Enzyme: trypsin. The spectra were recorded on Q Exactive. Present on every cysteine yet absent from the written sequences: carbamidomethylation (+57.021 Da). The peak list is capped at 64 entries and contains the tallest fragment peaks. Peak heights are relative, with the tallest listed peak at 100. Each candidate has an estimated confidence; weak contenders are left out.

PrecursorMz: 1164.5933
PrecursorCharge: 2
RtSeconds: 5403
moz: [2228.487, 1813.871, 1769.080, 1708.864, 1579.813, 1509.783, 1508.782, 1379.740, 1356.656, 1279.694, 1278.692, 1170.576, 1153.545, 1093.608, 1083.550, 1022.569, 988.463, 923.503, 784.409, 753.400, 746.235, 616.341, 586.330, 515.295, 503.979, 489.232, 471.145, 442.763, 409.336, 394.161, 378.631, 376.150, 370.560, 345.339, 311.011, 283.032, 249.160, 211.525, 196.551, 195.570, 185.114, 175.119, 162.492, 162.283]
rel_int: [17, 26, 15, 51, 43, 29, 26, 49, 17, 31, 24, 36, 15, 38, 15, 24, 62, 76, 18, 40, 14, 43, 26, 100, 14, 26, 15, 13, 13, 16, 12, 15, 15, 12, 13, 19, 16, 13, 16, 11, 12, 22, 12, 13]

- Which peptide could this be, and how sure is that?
  LYETLEAETGQAVGLHTPGSVR (confident)

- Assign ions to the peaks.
  175.119 → y1
249.160 → a2
376.150 → internal-YET-H2O
394.161 → internal-YET
489.232 → b4-H2O
515.295 → y5
616.341 → y6
753.400 → y7
923.503 → y9
1022.569 → y10
1093.608 → y11
1278.692 → y13
1279.694 → y13 M+1
1379.740 → y14
1508.782 → y15
1509.783 → y15 M+1
1579.813 → y16
1708.864 → y17

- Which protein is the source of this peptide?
  Dimethylglycine dehydrogenase, mitochondrial (DMGDH, A0A671VKX2), residues 120 to 141.

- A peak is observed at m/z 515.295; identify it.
  The peak at m/z 515.295 belongs to y5, i.e. the last 5 residues (PGSVR), charge 1+.